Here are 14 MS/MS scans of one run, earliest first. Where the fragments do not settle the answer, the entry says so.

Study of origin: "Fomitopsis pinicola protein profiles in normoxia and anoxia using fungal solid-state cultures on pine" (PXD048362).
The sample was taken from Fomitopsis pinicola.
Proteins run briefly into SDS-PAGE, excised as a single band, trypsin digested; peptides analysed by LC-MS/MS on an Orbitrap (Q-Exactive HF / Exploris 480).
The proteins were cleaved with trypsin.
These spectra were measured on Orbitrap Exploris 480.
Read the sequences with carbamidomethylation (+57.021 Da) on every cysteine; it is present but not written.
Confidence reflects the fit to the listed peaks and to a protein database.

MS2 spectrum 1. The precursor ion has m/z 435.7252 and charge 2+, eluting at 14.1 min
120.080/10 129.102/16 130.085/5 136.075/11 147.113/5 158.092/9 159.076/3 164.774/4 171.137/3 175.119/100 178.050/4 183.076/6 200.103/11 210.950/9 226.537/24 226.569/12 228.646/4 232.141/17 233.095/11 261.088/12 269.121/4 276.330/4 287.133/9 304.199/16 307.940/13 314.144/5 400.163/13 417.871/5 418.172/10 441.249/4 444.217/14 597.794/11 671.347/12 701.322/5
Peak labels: 175.119 y1+; 232.141 y2+; 444.217 y4+; 671.347 y6+; 200.103 b2+; 314.144 b3+; 158.092 y1-NH3+; 183.076 b2-NH3+
First choice: AQNIPDGR
Reliability: confident
Explained intensity: 43%
Bond coverage: 5 of 7
Stretches of unproven order: A1-Q2, P5-D6

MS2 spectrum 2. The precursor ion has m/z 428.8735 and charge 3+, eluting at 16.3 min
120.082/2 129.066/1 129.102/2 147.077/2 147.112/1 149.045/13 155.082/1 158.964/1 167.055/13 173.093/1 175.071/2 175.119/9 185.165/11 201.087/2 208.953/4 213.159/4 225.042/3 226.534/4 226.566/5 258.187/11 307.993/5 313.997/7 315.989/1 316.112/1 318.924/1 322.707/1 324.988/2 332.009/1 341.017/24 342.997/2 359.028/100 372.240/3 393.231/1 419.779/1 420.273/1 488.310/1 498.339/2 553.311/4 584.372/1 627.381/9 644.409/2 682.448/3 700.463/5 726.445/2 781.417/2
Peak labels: 147.112 y1+; 553.311 y5+; 781.417 y7+; 175.071 b2+; 129.102 y1-H2O+; 147.077 a2+
First choice: SSEAEDLPHATK
Reliability: fairly confident
Explained intensity: 4%
Bond coverage: 4 of 11
Stretches of unproven order: E3-E5, D6-L7, P8-T11

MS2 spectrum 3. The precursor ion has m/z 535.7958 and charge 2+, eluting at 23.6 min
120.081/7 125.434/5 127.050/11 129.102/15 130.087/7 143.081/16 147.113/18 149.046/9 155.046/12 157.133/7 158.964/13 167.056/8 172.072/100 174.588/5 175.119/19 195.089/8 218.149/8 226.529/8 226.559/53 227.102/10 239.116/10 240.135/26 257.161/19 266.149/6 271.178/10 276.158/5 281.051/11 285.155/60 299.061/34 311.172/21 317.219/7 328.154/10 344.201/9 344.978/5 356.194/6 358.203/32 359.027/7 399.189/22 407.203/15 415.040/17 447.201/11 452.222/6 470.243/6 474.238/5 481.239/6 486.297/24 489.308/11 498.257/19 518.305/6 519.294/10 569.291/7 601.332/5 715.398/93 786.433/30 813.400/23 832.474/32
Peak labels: 147.113 y1+; 218.149 y2+; 317.219 y3+; 489.308 y5+; 715.398 y7+; 358.203 y7++; 786.433 y8+; 172.072 b2+; 285.155 b3+; 356.194 b4+; 129.102 y1-H2O+; 130.087 y1-NH3+; 155.046 b2-NH3+; 257.161 a3+; 227.102 internal PE; 399.189 internal APET; 498.257 internal PETAV; 569.291 internal PETAVA
First choice: GNLAPETAVAK
Reliability: confident
Explained intensity: 49%
Bond coverage: 7 of 10
Stretches of unproven order: G1-N2, P5-E6, T7-A8

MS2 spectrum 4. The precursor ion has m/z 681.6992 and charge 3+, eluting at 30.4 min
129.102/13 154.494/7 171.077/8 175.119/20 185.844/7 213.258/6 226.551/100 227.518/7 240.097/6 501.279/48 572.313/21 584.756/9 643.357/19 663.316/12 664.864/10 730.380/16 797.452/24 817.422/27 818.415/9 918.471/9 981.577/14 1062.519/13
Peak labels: 175.119 y1+; 501.279 y5+; 572.313 y6+; 643.357 y7+; 730.380 y8+; 817.422 y9+; 918.471 y10+; 1062.519 y12+; 797.452 b7+; 981.577 b9+
First choice: KLVEAQQLAGSTSSAAPAGTR
Reliability: fairly confident
Explained intensity: 52%
Bond coverage: 9 of 20
Stretches of unproven order: K1-Q7, L8-A9, G10-S11, P17-T20

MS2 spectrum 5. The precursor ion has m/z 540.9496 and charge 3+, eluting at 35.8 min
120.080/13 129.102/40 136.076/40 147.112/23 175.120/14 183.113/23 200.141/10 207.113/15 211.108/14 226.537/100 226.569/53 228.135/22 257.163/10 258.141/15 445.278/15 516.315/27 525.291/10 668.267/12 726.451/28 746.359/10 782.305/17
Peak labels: 147.112 y1+; 445.278 y4+; 516.315 y5+; 726.451 y7+; 525.291 y10++; 228.135 b2+; 129.102 y1-H2O+; 257.163 y2-H2O+; 211.108 b2-NH3+; 200.141 a2+
First choice: LNNTEHADPLAGLQK
Reliability: fairly confident
Explained intensity: 39%
Bond coverage: 6 of 14
Stretches of unproven order: L1-N2, N3-E5, H6-D8, P9-L10, G12-Q14

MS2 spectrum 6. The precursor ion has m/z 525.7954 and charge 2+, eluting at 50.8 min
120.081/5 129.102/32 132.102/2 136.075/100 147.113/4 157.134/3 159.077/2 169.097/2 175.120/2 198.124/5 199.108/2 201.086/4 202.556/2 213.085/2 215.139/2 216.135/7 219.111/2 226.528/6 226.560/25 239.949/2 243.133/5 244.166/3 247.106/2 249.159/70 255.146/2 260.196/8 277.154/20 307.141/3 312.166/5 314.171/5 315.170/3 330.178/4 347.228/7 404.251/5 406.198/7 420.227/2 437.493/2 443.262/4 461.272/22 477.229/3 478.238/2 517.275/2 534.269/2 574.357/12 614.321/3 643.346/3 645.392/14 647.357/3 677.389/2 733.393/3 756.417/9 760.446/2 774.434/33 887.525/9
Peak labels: 132.102 y1+; 260.196 y2+; 347.228 y3+; 404.251 y4+; 461.272 y5+; 574.357 y6+; 645.392 y7+; 774.434 y8+; 887.525 y9+; 277.154 b2+; 406.198 b3+; 477.229 b4+; 443.262 y5-H2O+; 756.417 y8-H2O+; 249.159 a2+; 517.275 precursor-NH3++; 198.124 internal SK-H2O; 201.086 internal EA; 215.139 internal LE-CO; 216.135 internal SK; 243.133 internal LE; 314.171 internal LEA; 330.178 internal GGSK; 136.075 immonium Y
First choice: YLEAIGGSKL
Reliability: confident
Explained intensity: 73%
Bond coverage: 9 of 9
Stretches of unproven order: none

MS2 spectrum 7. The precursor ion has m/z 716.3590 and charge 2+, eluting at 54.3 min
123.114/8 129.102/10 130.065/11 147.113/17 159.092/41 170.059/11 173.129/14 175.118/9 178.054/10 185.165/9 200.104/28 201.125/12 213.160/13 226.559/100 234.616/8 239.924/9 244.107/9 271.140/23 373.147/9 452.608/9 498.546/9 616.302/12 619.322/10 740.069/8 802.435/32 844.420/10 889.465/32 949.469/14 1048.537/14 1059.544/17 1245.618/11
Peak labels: 147.113 y1+; 802.435 y8+; 889.465 y9+; 1245.618 y13+; 244.107 b2+; 373.147 b3+; 129.102 y1-H2O+; 201.125 y2-NH3+; 159.092 immonium W
First choice: WGEGLSPESSALAK
Reliability: fairly confident
Explained intensity: 33%
Bond coverage: 6 of 13
Stretches of unproven order: G4-L5, P7-A13

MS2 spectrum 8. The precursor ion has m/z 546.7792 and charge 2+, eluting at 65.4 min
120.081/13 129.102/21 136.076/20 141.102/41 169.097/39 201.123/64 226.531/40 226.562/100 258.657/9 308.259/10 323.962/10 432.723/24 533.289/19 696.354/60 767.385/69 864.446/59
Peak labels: 533.289 y4+; 696.354 y5+; 767.385 y6+; 864.446 y7+; 432.723 y7++; 201.123 a2+; 141.102 internal PA-CO; 169.097 internal PA; 136.076 immonium Y
First choice: DIPAYLNMR
Reliability: confident
Explained intensity: 66%
Bond coverage: 4 of 8
Stretches of unproven order: D1-I2, L6-R9

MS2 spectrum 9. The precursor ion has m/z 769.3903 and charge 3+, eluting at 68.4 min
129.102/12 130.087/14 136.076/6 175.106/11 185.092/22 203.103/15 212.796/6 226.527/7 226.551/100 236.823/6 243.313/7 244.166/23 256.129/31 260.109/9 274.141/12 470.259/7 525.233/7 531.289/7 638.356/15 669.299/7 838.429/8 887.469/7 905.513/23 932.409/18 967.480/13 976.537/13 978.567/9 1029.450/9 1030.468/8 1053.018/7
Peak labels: 244.166 y2+; 470.259 y4+; 638.356 y6+; 905.513 y9+; 976.537 y10+; 887.469 y17++; 203.103 b2+; 274.141 b3+; 967.480 b19++; 129.102 y1-H2O+; 130.087 y1-NH3+; 185.092 b2-H2O+; 256.129 b3-H2O+; 175.106 a2+; 260.109 internal VC
First choice: TTAVCVMETVTHAPGLPAPEPK
Reliability: fairly confident
Explained intensity: 52%
Bond coverage: 9 of 21
Stretches of unproven order: V4-C5, V6-H12, P14-L16, P17-A18, P21-K22

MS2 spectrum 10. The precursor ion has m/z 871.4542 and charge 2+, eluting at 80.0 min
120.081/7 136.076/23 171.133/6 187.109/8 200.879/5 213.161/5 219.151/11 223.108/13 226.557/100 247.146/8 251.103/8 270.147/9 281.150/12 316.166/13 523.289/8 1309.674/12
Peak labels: 523.289 y4+; 1309.674 y12+; 247.146 b2+; 316.166 b3-H2O+; 219.151 a2+; 120.081 immonium F
First choice: VFSVSTGEELVAFTQK
Reliability: tentative

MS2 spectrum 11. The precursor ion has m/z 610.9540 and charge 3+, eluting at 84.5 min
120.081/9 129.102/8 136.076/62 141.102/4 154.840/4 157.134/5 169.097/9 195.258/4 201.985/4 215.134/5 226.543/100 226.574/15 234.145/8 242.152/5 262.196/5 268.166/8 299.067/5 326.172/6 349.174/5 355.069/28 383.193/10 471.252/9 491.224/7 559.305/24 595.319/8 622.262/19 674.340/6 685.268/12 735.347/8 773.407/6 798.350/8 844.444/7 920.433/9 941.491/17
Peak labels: 491.224 y4+; 622.262 y5+; 735.347 y6+; 920.433 y8+; 685.268 b6+; 798.350 b7+
First choice: CPPSDQLLNALMDNSR
Reliability: fairly confident
Explained intensity: 14%
Bond coverage: 6 of 15
Stretches of unproven order: C1-Q6, N9-A10, D13-R16

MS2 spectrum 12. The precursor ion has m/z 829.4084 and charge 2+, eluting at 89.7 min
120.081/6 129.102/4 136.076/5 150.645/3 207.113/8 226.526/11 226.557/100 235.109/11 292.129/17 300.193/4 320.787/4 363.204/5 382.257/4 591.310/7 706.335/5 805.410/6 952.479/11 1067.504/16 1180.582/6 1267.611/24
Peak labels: 805.410 y7+; 1180.582 y10+; 1267.611 y11+; 235.109 b2+; 292.129 b3+; 591.310 b6+; 706.335 b7+; 952.479 b9+; 1067.504 b10+; 207.113 a2+; 300.193 internal VSI; 120.081 immonium F
First choice: SFGVSIDFVDSELSR
Reliability: confident
Explained intensity: 47%
Bond coverage: 9 of 14
Stretches of unproven order: S1-F2, S11-R15

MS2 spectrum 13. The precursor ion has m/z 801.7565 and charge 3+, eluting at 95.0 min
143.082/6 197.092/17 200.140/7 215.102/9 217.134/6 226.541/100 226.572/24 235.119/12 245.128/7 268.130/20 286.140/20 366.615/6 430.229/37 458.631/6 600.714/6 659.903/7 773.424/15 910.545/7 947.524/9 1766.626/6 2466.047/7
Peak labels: 430.229 y4+; 773.424 y7+; 215.102 b2+; 286.140 b3+; 197.092 b2-H2O+; 268.130 b3-H2O+
First choice: [+42.0106]-ATAANSVPHPTLISIDPFVPADK
Reliability: tentative

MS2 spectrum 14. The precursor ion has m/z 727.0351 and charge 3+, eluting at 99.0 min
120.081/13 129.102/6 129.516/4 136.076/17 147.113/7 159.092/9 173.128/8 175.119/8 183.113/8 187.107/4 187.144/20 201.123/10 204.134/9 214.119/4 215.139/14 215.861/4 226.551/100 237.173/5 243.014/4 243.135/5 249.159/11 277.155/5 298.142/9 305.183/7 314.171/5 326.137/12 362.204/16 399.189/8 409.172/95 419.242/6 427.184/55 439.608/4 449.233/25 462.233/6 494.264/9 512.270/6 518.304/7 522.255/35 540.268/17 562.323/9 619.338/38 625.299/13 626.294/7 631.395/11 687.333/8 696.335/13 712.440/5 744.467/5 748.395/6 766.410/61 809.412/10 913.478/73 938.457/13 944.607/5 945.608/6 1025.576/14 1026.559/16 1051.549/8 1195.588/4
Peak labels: 175.119 y1+; 462.233 y4+; 625.299 y5+; 696.335 y6+; 809.412 y7+; 938.457 y8+; 1051.549 y9+; 136.076 immonium Y; 159.092 immonium W
First choice: WAESAEVIEIIELAYESAR
Reliability: fairly confident
Explained intensity: 10%
Bond coverage: 7 of 18
Stretches of unproven order: W1-I10, E16-A18